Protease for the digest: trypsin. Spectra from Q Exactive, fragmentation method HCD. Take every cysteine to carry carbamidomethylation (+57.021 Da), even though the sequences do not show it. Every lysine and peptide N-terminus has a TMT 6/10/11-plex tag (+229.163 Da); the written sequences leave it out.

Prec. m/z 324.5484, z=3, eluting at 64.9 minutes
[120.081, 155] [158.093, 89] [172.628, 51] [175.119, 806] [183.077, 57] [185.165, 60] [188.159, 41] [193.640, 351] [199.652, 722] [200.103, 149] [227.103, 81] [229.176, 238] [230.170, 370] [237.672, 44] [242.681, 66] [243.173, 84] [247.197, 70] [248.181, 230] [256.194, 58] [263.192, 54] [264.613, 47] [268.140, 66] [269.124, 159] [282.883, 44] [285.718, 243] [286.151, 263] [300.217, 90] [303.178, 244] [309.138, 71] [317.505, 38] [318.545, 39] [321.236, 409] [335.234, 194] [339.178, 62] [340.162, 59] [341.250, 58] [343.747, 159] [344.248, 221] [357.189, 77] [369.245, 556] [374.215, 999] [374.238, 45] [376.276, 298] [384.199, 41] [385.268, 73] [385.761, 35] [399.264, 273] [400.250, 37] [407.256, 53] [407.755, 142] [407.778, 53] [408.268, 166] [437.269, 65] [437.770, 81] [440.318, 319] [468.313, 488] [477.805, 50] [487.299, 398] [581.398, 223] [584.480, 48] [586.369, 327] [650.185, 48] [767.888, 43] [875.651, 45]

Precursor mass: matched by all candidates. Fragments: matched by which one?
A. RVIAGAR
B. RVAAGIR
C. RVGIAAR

A; RVIAGAR. b and y ions with a match: 9 for A, 6 for B and 6 for C.

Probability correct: 0.95
Explained peaks: y1 175.12, y3 303.18, y4 374.22, y5 487.30, y6 586.37, b1^2 193.64, b2^2 243.17, b4^2 335.23, b6^2 399.26, y1-17 158.09, y3-17 286.15, y4-17 357.19, b2-17 468.31, b3-17 581.40, parent-18^3 318.55, internal AGA 200.10, cleaved tag 230.17